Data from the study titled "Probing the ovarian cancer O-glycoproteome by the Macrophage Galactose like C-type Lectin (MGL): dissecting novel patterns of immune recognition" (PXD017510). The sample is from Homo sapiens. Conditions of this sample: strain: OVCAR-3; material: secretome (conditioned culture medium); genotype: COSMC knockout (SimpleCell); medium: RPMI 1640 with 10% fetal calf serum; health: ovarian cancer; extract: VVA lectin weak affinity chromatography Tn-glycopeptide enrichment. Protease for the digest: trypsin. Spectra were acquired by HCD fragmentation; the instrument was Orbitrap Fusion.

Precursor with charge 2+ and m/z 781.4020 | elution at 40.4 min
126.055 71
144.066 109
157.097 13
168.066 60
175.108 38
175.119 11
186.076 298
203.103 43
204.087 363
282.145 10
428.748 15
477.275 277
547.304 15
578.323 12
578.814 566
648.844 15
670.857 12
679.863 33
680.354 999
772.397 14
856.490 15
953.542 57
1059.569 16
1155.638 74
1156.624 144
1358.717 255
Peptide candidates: unidentified
Neutral mass: 1560.789 Da